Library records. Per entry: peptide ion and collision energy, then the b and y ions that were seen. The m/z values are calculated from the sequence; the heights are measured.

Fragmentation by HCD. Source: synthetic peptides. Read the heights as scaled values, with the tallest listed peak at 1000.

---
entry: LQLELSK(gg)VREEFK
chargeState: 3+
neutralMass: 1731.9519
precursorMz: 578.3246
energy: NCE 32
ions:
  - [147.113, 90, "y1"]
  - [242.150, 370, "b2"]
  - [294.181, 180, "y2"]
  - [355.234, 30, "b3"]
  - [484.277, 20, "b4"]
  - [525.291, 40, "y7++"]
  - [568.807, 180, "y8++"]
  - [625.349, 330, "y9++"]
  - [689.870, 370, "y10++"]
  - [708.367, 60, "y5"]
  - [746.412, 1000, "y11++"]
  - [807.436, 70, "y6"]
  - [810.441, 130, "y12++"]
  - [1049.574, 40, "y7"]
  - [1136.606, 130, "y8"]
  - [1249.690, 70, "y9"]

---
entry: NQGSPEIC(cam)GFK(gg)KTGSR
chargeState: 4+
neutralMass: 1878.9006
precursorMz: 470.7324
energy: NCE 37
ions:
  - [175.119, 250, "y1"]
  - [243.109, 400, "b2"]
  - [300.130, 110, "b3"]
  - [319.172, 370, "y3"]
  - [387.162, 370, "b4"]
  - [395.730, 330, "y6++"]
  - [420.220, 940, "y4"]
  - [469.264, 310, "y7++"]
  - [484.215, 100, "b5"]
  - [497.775, 640, "y8++"]
  - [498.589, 100, "y12+++"]
  - [548.315, 940, "y5"]
  - [569.270, 310, "b15+++"]
  - [577.790, 1000, "y9++"]
  - [613.258, 140, "b6"]
  - [634.332, 260, "y10++"]
  - [698.854, 100, "y11++"]
  - [726.342, 30, "b7"]
  - [747.380, 80, "y12++"]
  - [790.453, 350, "y6"]
  - [937.521, 140, "y7"]
  - [994.543, 270, "y8"]
  - [1154.573, 120, "y9"]

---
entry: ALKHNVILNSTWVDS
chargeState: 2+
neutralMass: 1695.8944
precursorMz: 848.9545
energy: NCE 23
ions:
  - [221.077, 30, "y2"]
  - [320.145, 70, "y3"]
  - [506.225, 110, "y4"]
  - [564.325, 40, "b5"]
  - [596.346, 280, "b11++"]
  - [663.394, 190, "b6"]
  - [689.385, 560, "b12++"]
  - [694.304, 70, "y6"]
  - [738.920, 840, "b13++"]
  - [756.894, 40, "y13++"]
  - [776.478, 300, "b7"]
  - [796.433, 1000, "b14++"]
  - [808.347, 70, "y7"]
  - [813.436, 40, "y14++"]
  - [889.562, 180, "b8"]
  - [921.431, 120, "y8"]
  - [1003.605, 130, "b9"]
  - [1034.515, 60, "y9"]
  - [1090.637, 60, "b10"]
  - [1191.684, 100, "b11"]
  - [1377.764, 60, "b12"]

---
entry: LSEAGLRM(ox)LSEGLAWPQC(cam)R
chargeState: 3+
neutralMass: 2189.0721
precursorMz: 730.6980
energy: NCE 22
ions:
  - [175.119, 30, "y1"]
  - [201.123, 50, "b2"]
  - [280.634, 150, "y4++"]
  - [330.166, 20, "b3"]
  - [335.150, 20, "y2"]
  - [373.674, 160, "y5++"]
  - [401.203, 20, "b4"]
  - [409.192, 30, "y6++"]
  - [437.726, 20, "b8++"]
  - [463.208, 40, "y3"]
  - [465.734, 30, "y7++"]
  - [494.268, 20, "b9++"]
  - [537.784, 40, "b10++"]
  - [558.766, 30, "y9++"]
  - [560.261, 1000, "y4"]
  - [602.306, 60, "b11++"]
  - [630.816, 360, "b12++"]
  - [687.358, 270, "b13++"]
  - [722.877, 490, "b14++"]
  - [746.340, 630, "y5"]
  - [810.393, 30, "y13++"]
  - [815.917, 220, "b15++"]
  - [817.377, 420, "y6"]
  - [866.935, 10, "y14++"]
  - [874.445, 30, "b8"]
  - [895.445, 90, "y15++"]
  - [928.472, 20, "b17++"]
  - [930.461, 40, "y7"]
  - [930.964, 50, "y16++"]
  - [987.483, 120, "y8"]
  - [995.485, 90, "y17++"]
  - [1008.487, 20, "b18++"]
  - [1039.001, 50, "y18++"]
  - [1074.561, 30, "b10"]
  - [1116.526, 30, "y9"]
  - [1203.604, 50, "b11"]
  - [1260.625, 90, "b12"]
  - [1373.709, 60, "b13"]
  - [1444.746, 150, "b14"]
  - [1630.826, 30, "b15"]

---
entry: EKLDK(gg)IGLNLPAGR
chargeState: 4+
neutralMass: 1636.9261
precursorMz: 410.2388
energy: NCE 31
ions:
  - [175.119, 80, "y1"]
  - [200.619, 270, "y4++"]
  - [232.140, 50, "y2"]
  - [258.145, 10, "b2"]
  - [303.178, 290, "y3"]
  - [371.229, 20, "b3"]
  - [399.235, 10, "y8++"]
  - [400.230, 1000, "y4"]
  - [486.256, 30, "b4"]
  - [506.295, 10, "b8++"]
  - [513.314, 30, "y5"]
  - [627.357, 20, "y6"]
  - [728.394, 30, "b5"]
  - [797.463, 10, "y8"]
  - [841.478, 30, "b6"]
  - [898.499, 20, "b7"]
  - [1011.583, 10, "b8"]